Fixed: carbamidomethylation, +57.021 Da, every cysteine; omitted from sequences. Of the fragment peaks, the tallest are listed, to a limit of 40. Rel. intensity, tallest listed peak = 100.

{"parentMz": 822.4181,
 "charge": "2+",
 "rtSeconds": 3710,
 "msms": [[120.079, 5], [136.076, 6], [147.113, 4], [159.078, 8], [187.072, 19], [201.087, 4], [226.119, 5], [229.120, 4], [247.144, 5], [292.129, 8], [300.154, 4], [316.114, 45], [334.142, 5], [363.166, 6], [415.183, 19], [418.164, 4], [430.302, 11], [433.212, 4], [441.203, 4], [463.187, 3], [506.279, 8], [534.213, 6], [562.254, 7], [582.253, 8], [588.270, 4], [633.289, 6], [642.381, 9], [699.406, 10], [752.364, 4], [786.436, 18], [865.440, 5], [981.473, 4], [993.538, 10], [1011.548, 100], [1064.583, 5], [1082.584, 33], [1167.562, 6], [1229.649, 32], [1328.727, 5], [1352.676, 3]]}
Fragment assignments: 120.08: F immonium, 147.11: y1, 159.08: a2, 187.07: b2, 201.09: internal AE, 226.12: internal PQ, 229.12: internal EV, 247.14: internal VF, 300.15: internal AEV, 316.11: b3, 415.18: b4, 430.30: y4, 506.28: y10(2+), 562.25: b5, 582.25: internal PQSGPN[Deamidated], 633.29: b6, 642.38: y6, 699.41: y7, 786.44: y8, 993.54: y10-H2O, 1011.55: y10, 1064.58: y11-H2O, 1082.58: y11, 1229.65: y12, 1328.73: y13
Peptide call: DAEVFAPQSGPN[Deamidated]GLIK
Match probability: 98%
Calculated monoisotopic mass: 1642.8203 Da
Error: +0.8 ppm
Intensity explained: 84%
Cleavages seen: 10 of 15
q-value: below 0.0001
Organism: Sordaria macrospora
Measured neutral mass: 1642.822 Da

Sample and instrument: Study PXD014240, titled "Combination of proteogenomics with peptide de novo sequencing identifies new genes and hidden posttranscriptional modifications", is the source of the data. The sample material stems from Sordaria macrospora. Conditions of this sample: strain: R19027 (wild type); genotype: wild type; genome: PRJNA391581; material: mycelium; time: 7 days; medium: BMM liquid medium; method: trypsin digestion, pH 8. Proteolysis: trypsin.